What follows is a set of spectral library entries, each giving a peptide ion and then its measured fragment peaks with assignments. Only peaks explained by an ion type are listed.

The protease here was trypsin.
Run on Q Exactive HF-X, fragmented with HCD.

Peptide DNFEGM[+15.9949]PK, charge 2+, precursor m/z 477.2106
<peaks>
102.057 / 0.139 = immonium E
120.083 / 0.449 = immonium F
129.104 / 0.324 = y1-H2O
147.115 / 0.161 = y1
202.084 / 0.162 = a2
212.069 / 0.144 = b2-H2O
213.053 / 0.151 = b2-NH3
226.159 / 0.161 = y2-H2O
230.080 / 0.671 = b2
244.169 / 1.000 = y2
334.143 / 0.138 = int. FEG
384.228 / 0.174 = y4-CH4SO
448.228 / 0.723 = y4
513.275 / 0.170 = y5-CH4SO
559.260 / 0.128 = y5-H2O
577.270 / 0.788 = y5
724.342 / 0.415 = y6
</peaks>
Confidence in the match: very high, 99%

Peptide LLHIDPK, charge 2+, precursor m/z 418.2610
<peaks>
101.109 / 0.033 = immonium K
110.073 / 0.169 = immonium H
129.104 / 0.674 = y1-H2O
130.089 / 0.058 = y1-NH3
147.115 / 0.189 = y1
199.183 / 0.057 = a2
226.158 / 0.147 = y2-H2O
244.169 / 1.000 = y2
341.187 / 0.034 = y3-H2O
346.230 / 0.021 = b3-H2O
364.239 / 0.170 = b3
366.179 / 0.271 = int. HID
477.327 / 0.023 = b4
479.266 / 0.082 = int. LHID
592.353 / 0.190 = b5
609.343 / 0.035 = y5
</peaks>
Confidence in the match: very high, 98%

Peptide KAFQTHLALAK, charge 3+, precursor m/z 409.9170
<peaks>
101.073 / 0.239 = immonium Q
110.073 / 0.174 = immonium H
120.082 / 0.249 = immonium F
129.104 / 1.000 = y1-H2O
130.088 / 0.997 = y1-NH3
147.115 / 0.571 = y1
201.126 / 0.169 = y2-NH3
218.153 / 0.102 = y2
357.187 / 0.095 = b6^2
402.278 / 0.079 = y4
404.241 / 0.077 = precursor-NH3^3
440.744 / 0.078 = b8-NH3^2
497.295 / 0.090 = b9-NH3^2
514.802 / 0.091 = y9^2
576.324 / 0.073 = b5
</peaks>
Confidence in the match: very high, 99%

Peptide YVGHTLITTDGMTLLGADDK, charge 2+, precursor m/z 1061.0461
<peaks>
110.073 / 0.277 = immonium H
129.104 / 0.314 = y1-H2O
147.115 / 0.491 = y1
262.143 / 0.503 = y2
429.229 / 0.448 = a4
457.225 / 0.477 = b4
505.231 / 0.936 = y5
558.274 / 0.494 = b5
618.318 / 0.545 = y6
653.348 / 0.382 = b6-H2O
671.359 / 0.608 = b6
784.444 / 0.555 = b7
901.467 / 0.268 = y17^2
929.983 / 0.259 = y18^2
1020.514 / 0.508 = y10
1052.040 / 0.816 = precursor-H2O^2
1236.597 / 0.404 = y12
1337.642 / 1.000 = y13
1450.728 / 0.534 = y14
1563.808 / 0.435 = y15
1664.858 / 0.416 = y16
</peaks>
Confidence in the match: very high, 99%